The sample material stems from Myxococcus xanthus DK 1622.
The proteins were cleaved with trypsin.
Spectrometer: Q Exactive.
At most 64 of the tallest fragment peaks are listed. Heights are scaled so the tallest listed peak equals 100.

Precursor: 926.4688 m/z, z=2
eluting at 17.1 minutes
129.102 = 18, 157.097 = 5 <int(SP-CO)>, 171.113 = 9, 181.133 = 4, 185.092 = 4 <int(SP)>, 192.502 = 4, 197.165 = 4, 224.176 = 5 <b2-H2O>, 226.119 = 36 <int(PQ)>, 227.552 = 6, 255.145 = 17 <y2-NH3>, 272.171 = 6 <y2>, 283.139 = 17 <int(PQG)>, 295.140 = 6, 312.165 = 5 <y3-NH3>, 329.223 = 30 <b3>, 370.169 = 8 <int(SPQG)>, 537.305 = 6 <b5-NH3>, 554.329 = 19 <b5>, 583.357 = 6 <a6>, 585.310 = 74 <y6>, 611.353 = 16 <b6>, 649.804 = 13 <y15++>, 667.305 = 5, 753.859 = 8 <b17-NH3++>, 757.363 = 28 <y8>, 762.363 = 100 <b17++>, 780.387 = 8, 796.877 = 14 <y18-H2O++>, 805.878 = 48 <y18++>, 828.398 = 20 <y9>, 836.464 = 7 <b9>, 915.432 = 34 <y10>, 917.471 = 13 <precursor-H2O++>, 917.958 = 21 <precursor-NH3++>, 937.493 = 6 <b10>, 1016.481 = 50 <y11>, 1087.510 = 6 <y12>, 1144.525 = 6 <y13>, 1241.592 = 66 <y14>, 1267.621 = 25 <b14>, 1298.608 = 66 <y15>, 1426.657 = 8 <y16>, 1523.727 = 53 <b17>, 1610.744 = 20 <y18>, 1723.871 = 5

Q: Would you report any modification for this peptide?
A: None.

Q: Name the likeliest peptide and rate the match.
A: KISPQGPGATSAGDANAGPR
Chance of being right: 0.99
Competing matches: none in contention

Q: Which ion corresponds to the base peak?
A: The ion b17++ accounts for m/z 762.363: the first 17 residues (KISPQGPGATSAGDANA), charge 2+.

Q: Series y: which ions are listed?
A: y2, y6, y8, y9, y10, y11, y12, y13, y14, y15, y16 and y18.

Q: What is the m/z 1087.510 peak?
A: The m/z 1087.510 peak is y12, meaning the last 12 residues (ATSAGDANAGPR), charge 1+.